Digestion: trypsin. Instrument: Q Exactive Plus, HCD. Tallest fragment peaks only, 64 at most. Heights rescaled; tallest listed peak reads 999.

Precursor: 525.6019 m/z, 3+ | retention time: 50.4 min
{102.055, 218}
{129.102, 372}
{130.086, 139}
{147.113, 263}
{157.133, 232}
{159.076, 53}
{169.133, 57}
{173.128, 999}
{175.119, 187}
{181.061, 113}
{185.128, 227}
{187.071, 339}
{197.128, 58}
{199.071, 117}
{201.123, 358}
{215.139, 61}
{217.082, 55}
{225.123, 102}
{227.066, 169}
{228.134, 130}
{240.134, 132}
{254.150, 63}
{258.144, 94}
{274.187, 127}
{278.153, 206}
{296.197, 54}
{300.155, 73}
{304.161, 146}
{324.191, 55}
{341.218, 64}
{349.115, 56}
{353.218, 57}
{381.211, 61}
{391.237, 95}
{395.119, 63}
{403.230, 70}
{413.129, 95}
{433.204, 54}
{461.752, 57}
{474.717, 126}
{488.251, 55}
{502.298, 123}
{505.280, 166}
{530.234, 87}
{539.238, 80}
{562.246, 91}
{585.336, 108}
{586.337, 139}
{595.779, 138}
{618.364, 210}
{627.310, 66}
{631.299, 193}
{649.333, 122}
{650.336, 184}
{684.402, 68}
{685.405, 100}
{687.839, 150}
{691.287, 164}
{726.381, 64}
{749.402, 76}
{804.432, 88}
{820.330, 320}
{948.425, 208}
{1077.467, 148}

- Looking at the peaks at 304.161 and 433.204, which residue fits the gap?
  The interval measures 129.043 and matches glutamate (E), residue mass 129.043.

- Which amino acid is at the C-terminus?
  That is arginine (R).

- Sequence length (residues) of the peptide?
  Number of residues: 13.

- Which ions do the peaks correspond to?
  175.119 → y(1) +R
304.161 → y(2) +E
433.204 → y(3) +E
562.246 → y(4) +E
691.287 → y(5) +E
820.330 → y(6) +E
948.425 → y(7) +K
474.717 → y(7)(2+)
1077.467 → y(8) +E
539.238 → y(8)(2+)
595.779 → y(9)(2+) +L
631.299 → y(10)(2+) +A
687.839 → y(11)(2+) +L
201.123 → b(2) +SL
530.234 → y(8)-H2O(2+)
296.197 → b(3)-H2O
627.310 → b(11)-H2O(2+)
173.128 → a(2)
102.055 → E immonium

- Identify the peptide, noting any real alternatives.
  SLLALEKEEEEER (high)
Probably co-isolated: EGLVM(+15.99)VEVR (2+, m/z 524.28): b(2) 187.071, y(2) 274.187, b(3) 300.155, y(3) 403.230, y(4) 502.298, y(5) 649.333